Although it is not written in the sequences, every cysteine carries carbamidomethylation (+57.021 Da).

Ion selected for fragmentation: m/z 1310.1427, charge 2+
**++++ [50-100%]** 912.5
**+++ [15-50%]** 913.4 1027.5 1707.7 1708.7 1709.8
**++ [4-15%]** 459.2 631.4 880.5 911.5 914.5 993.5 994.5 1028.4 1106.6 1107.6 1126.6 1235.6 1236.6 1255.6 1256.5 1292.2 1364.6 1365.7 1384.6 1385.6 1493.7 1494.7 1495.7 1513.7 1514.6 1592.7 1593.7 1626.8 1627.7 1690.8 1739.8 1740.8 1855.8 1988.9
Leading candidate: AHDINLTDLLEEEVDPALGN(+0.98)GGLGR (good)
Modifications: deamidation on N20 | Chemical formula: C111H179N31O42 | Error: -4.4 ppm | Share of listed intensity explained: 88% | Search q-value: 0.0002 | Measured neutral mass: 2618.271 Da
Assigned peaks: 459.2 y5, 631.4 y7, 880.5 b8, 912.5 y10, 913.4 y10+i, 993.5 b9, 994.5 b9+i, 1027.5 y11, 1028.4 y11+i, 1106.6 b10, 1107.6 b10+i, 1126.6 y12, 1235.6 b11, 1236.6 b11+i, 1255.6 y13, 1256.5 y13+i, 1364.6 b12, 1384.6 y14, 1385.6 y14+i, 1493.7 b13, 1494.7 b13+i, 1513.7 y15, 1514.6 y15+i, 1592.7 b14, 1593.7 b14+i, 1626.8 y16, 1627.7 y16+i, 1690.8 b15-17, 1707.7 b15, 1708.7 b15+i, 1739.8 y17, 1740.8 y17+i, 1988.9 b18

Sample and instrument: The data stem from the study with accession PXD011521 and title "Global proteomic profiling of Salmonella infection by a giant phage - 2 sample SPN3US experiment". The protease used was trypsin. Tandem mass spectra were obtained on LTQ Orbitrap Velos. Fragment masses are of low resolution, good to about 0.5 m/z.